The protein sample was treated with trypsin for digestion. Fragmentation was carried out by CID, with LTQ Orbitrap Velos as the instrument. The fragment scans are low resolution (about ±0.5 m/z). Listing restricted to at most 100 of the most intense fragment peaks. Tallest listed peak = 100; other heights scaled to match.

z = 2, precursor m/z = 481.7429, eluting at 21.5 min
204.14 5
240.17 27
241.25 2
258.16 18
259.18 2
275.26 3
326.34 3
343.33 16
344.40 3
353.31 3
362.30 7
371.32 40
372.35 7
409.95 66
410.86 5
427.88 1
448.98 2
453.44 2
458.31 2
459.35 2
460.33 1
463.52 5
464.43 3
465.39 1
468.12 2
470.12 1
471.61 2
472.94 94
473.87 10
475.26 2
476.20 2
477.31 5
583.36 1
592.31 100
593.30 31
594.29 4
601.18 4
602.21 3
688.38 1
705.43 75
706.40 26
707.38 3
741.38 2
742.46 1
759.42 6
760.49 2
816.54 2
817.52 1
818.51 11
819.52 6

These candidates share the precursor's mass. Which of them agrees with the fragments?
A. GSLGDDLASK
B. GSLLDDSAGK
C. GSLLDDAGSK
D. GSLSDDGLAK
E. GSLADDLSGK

GSLLDDSAGK, listed as B. Matches (b and y ions) = 7 for A, 16 for B, 12 for C, 8 for D and 9 for E.

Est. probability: 99%
Fragment ions: y2 204.14; b3-18 240.17; b3 258.16; y3 275.26; a4 343.33; b4-18 353.31; y4 362.30; b4 371.32; b4 M+1 372.35; y8^2 409.95; y9^2 453.44; a5 458.31; precursor-18^2 472.94; y5 477.31; b6-18 583.36; y6 592.31; y6 M+1 593.30; y7 705.43; y7 M+1 706.40; b8-18 741.38; b8-18 M+1 742.46; b8 759.42; b8 M+1 760.49; y8 818.51; y8 M+1 819.52